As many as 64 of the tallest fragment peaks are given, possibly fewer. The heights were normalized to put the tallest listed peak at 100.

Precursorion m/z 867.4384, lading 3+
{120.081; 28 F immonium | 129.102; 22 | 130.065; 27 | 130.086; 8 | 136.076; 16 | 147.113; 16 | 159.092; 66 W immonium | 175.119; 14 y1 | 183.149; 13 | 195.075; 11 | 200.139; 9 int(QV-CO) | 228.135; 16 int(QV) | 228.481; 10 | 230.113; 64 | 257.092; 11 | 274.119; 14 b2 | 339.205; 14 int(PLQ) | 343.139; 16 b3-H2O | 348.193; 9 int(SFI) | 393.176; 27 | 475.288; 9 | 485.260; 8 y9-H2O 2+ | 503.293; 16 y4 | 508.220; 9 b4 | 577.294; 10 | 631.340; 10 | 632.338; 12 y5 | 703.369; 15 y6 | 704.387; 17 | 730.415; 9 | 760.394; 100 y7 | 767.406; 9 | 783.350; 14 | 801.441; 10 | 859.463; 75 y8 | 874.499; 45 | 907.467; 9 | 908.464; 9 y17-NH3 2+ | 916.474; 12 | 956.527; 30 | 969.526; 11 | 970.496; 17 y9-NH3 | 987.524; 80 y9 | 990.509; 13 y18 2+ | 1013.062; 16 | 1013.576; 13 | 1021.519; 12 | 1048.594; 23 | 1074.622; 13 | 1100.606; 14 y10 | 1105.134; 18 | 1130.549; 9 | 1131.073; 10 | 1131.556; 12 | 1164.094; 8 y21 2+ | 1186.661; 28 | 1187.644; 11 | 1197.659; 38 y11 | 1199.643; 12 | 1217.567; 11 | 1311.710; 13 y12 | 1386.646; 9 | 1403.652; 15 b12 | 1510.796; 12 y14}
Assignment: WSSFIFQGHAQNPLQVGAELQSR
Reliability: near certain
Lower-ranked matches: n/a
PTMs: none
Elemental formula: C117H174N34O34
Monoisotopic mass: 2599.2932 Da
Bond coverage: 14 of 22
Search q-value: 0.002
Species: Homo sapiens
Termini: one end was not made by the enzyme
Order not shown by the fragments: W1-S2, S3-F4, F6-H9, A10-Q11, L20-S22

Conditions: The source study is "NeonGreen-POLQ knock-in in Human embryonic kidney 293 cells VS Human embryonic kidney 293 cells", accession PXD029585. Sample species: Homo sapiens. Protease: trypsin. Acquisition details: instrument Orbitrap Exploris 480, fragmentation HCD.